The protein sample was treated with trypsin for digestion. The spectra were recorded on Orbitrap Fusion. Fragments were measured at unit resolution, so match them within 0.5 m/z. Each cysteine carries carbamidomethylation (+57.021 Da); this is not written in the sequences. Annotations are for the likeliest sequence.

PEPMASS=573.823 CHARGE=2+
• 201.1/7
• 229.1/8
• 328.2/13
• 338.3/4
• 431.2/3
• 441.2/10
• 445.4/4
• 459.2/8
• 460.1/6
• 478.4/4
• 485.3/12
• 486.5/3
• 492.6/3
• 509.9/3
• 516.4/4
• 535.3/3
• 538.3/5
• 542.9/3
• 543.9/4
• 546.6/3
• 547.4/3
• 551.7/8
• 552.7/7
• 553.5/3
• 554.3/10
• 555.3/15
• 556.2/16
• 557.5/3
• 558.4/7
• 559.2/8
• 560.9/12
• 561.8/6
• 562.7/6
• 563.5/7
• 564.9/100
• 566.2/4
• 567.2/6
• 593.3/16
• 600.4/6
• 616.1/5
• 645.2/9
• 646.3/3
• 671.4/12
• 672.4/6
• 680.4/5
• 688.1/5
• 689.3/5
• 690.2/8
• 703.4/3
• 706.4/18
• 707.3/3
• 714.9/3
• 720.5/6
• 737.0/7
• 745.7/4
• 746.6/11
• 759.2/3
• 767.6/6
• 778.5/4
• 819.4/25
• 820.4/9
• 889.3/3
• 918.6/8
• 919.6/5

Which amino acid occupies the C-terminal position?
The residue is lysine (K).

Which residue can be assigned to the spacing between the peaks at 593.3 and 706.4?
gap=113.1; residue=leucine or isoleucine (L/I); residue mass=113.1

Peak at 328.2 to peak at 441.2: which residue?
gap=113.0; residue=leucine or isoleucine (L/I); residue mass=113.1

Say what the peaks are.
593.3: y5, 706.4: y6, 819.4: y7, 918.6: y8, 229.1: b2, 328.2: b3, 441.2: b4, 554.3: b5, 564.9: precursor-H2O++, 707.3: y6 13C, 820.4: y7 13C, 919.6: y8 13C

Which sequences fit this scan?
DLVLIDPYAK [99%]

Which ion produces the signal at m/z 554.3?
The identity of the m/z 554.3 peak is b5: the first 5 residues (DLVLI), charge 1+.

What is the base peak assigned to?
The ion precursor-H2O++ gives the peak at m/z 564.9; it corresponds to the whole peptide after loss of water.

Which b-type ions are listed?
b2, b3, b4 and b5.

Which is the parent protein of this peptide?
isoamylase (KP509_09G069700, A0A8T2U800), residues 189 to 198.